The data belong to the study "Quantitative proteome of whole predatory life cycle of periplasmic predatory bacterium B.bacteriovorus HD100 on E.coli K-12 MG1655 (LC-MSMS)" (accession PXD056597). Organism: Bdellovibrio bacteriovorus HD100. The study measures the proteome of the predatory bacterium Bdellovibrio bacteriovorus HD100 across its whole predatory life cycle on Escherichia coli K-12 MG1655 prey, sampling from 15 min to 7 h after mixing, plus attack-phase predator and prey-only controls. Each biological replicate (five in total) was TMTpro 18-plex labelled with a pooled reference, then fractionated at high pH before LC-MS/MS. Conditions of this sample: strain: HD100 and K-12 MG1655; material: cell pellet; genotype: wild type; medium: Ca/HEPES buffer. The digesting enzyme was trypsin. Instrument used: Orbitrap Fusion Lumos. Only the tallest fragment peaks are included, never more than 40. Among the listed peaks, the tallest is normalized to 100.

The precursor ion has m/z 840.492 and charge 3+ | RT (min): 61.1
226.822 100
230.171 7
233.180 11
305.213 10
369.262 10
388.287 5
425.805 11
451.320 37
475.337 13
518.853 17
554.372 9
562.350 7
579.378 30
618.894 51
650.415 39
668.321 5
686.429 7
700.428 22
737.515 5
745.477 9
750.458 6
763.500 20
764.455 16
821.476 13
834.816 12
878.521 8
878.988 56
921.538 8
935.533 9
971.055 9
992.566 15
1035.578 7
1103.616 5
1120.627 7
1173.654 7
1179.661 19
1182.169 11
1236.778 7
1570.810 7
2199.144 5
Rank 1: [+304.2071]-K[+304.2071]LVSAEYQNDLAQK[+304.2071]
Chance of being right: 99%
Modifications: a TMTpro tag on the N-terminus, a TMTpro tag on K1 and a TMTpro tag on K14; Order not shown by the fragments: none
Peak assignments:
305.213 → whole tag
369.262 → b1²⁺
425.805 → b2²⁺
451.320 → y1
475.337 → b3²⁺
518.853 → b4²⁺
554.372 → b5²⁺
562.350 → y2-NH3
579.378 → y2
618.894 → b6²⁺
650.415 → y3
700.428 → b7²⁺
737.515 → b1
763.500 → y4
764.455 → b8²⁺
821.476 → b9²⁺
834.816 → p-NH3³⁺
878.521 → y5
878.988 → b10²⁺
935.533 → b11²⁺
971.055 → b12²⁺
992.566 → y6
1120.627 → y7
1236.778 → b6
1570.810 → y11